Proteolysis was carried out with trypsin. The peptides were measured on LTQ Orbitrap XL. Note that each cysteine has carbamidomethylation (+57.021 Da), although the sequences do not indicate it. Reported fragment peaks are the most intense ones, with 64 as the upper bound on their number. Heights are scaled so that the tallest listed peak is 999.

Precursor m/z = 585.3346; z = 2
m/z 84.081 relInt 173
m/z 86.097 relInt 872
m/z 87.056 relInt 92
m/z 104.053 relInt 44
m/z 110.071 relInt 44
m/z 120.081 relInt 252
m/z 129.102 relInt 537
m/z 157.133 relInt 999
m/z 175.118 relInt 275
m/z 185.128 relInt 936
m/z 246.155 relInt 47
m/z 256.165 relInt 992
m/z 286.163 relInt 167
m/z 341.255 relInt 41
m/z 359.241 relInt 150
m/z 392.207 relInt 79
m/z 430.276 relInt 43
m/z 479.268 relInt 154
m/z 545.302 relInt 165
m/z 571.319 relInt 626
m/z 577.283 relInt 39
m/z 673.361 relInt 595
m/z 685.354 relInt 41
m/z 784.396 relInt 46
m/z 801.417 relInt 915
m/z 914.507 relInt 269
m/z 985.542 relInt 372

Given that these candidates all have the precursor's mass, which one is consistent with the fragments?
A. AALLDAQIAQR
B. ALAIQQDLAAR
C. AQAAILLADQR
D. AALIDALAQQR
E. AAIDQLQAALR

B, that is, ALAIQQDLAAR. Matched b and y ions: 4 for A, 10 for B, 1 for C, 4 for D and 5 for E.

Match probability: 99%
Fragment assignments: y1 +R = 175.118, y2 +A = 246.155, y4 +LA = 430.276, y5 +D = 545.302, y6 +Q = 673.361, y7 +Q = 801.417, y8 +I = 914.507, y9 +A = 985.542, b2 +AL = 185.128, b3 +A = 256.165, y7-NH3 = 784.396, y7-H2O²⁺ = 392.207, a2 = 157.133, imm. L/I = 86.097